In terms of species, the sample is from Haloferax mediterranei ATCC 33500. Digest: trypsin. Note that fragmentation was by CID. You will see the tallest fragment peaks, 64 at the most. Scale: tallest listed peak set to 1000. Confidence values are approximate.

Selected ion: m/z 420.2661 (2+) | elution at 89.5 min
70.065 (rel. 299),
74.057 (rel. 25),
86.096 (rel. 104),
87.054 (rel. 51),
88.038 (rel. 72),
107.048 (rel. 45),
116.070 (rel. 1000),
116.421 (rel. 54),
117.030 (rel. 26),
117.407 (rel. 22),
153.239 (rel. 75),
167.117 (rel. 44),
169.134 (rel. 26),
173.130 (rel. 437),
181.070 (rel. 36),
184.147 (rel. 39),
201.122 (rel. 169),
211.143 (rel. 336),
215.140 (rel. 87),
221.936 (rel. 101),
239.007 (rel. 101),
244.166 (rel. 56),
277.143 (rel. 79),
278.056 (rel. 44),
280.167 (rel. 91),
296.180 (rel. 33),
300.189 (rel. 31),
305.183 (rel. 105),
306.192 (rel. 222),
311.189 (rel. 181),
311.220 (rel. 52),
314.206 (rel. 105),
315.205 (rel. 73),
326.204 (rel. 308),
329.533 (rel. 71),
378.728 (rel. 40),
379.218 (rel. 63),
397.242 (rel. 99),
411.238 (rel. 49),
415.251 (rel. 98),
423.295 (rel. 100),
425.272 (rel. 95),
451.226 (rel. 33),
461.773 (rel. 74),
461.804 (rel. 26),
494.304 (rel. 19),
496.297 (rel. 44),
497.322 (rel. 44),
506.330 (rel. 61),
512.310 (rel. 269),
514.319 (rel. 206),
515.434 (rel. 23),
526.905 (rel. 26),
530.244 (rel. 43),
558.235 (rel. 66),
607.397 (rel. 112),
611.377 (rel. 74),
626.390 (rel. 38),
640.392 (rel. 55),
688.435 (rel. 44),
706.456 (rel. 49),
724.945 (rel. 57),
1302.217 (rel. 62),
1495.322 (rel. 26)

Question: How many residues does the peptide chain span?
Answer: 8 residues long.

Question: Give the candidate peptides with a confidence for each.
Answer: SITIVPLP, 98%

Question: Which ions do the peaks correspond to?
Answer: 70.07 -> imm P, 86.10 -> imm L/I, 116.07 -> y1, 201.12 -> b2, 211.14 -> y2-H2O, 314.21 -> internal TIV, 326.20 -> y3, 397.24 -> b4-H2O, 415.25 -> b4, 423.30 -> internal IVPL, 425.27 -> y4, 514.32 -> b5

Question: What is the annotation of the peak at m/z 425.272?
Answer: The peak at m/z 425.272 belongs to y4, i.e. the last 4 residues (VPLP), charge 1+.